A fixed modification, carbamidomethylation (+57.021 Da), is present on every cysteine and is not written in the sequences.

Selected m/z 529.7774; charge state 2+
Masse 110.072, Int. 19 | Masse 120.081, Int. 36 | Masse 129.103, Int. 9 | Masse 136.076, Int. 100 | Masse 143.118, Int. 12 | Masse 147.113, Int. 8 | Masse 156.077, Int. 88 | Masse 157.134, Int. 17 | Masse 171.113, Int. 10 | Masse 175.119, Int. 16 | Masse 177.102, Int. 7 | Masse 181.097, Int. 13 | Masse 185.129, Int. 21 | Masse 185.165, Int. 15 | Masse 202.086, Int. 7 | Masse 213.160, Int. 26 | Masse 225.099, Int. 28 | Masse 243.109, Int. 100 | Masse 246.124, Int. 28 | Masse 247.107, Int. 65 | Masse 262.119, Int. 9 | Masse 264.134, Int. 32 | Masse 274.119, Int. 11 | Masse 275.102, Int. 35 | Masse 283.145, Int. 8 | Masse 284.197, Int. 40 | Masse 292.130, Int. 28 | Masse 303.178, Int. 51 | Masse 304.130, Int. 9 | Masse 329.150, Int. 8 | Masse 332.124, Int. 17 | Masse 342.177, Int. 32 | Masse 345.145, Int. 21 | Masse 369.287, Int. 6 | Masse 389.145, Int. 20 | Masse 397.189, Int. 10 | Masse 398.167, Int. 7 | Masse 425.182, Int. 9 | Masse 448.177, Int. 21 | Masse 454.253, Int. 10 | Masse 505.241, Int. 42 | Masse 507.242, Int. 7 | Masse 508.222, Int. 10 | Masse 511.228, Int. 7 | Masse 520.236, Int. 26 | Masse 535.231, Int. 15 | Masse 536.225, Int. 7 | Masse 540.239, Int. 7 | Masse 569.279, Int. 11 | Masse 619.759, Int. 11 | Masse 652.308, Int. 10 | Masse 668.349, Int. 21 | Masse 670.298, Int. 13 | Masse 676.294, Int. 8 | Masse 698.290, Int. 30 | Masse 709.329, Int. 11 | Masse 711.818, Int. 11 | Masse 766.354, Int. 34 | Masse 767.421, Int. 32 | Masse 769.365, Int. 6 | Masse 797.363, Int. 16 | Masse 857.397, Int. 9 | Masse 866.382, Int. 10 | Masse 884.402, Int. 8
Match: YQVVDAAHR (confidence 70%); alternatively anything else (confidence 30%)
Measured neutral mass: 1057.540 Da
Fragment ions:
Masse 110.072, Int. 19 <immonium H> | Masse 120.081, Int. 36 <none> | Masse 129.103, Int. 9 <none> | Masse 136.076, Int. 100 <immonium Y> | Masse 143.118, Int. 12 <none> | Masse 147.113, Int. 8 <none> | Masse 156.077, Int. 88 <none> | Masse 157.134, Int. 17 <none> | Masse 171.113, Int. 10 <none> | Masse 175.119, Int. 16 <y1> | Masse 177.102, Int. 7 <none> | Masse 181.097, Int. 13 <none> | Masse 185.129, Int. 21 <none> | Masse 185.165, Int. 15 <none> | Masse 202.086, Int. 7 <none> | Masse 213.160, Int. 26 <none> | Masse 225.099, Int. 28 <none> | Masse 243.109, Int. 100 <none> | Masse 246.124, Int. 28 <none> | Masse 247.107, Int. 65 <none> | Masse 262.119, Int. 9 <none> | Masse 264.134, Int. 32 <a2> | Masse 274.119, Int. 11 <b2-H2O> | Masse 275.102, Int. 35 <b2-NH3> | Masse 283.145, Int. 8 <none> | Masse 284.197, Int. 40 <none> | Masse 292.130, Int. 28 <b2> | Masse 303.178, Int. 51 <none> | Masse 304.130, Int. 9 <none> | Masse 329.150, Int. 8 <none> | Masse 332.124, Int. 17 <none> | Masse 342.177, Int. 32 <none> | Masse 345.145, Int. 21 <none> | Masse 369.287, Int. 6 <none> | Masse 389.145, Int. 20 <none> | Masse 397.189, Int. 10 <none> | Masse 398.167, Int. 7 <none> | Masse 425.182, Int. 9 <none> | Masse 448.177, Int. 21 <none> | Masse 454.253, Int. 10 <y4> | Masse 505.241, Int. 42 <none> | Masse 507.242, Int. 7 <none> | Masse 508.222, Int. 10 <none> | Masse 511.228, Int. 7 <none> | Masse 520.236, Int. 26 <none> | Masse 535.231, Int. 15 <none> | Masse 536.225, Int. 7 <none> | Masse 540.239, Int. 7 <none> | Masse 569.279, Int. 11 <y5> | Masse 619.759, Int. 11 <none> | Masse 652.308, Int. 10 <none> | Masse 668.349, Int. 21 <y6> | Masse 670.298, Int. 13 <none> | Masse 676.294, Int. 8 <none> | Masse 698.290, Int. 30 <none> | Masse 709.329, Int. 11 <none> | Masse 711.818, Int. 11 <none> | Masse 766.354, Int. 34 <none> | Masse 767.421, Int. 32 <y7> | Masse 769.365, Int. 6 <none> | Masse 797.363, Int. 16 <none> | Masse 857.397, Int. 9 <none> | Masse 866.382, Int. 10 <none> | Masse 884.402, Int. 8 <none>

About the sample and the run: The sample was prepared from Moorella thermoacetica ATCC 39073. Sample conditions: strain: ATCC 39073. The peptides result from digestion with trypsin. Instrument: Orbitrap Fusion Lumos; fragmentation: HCD.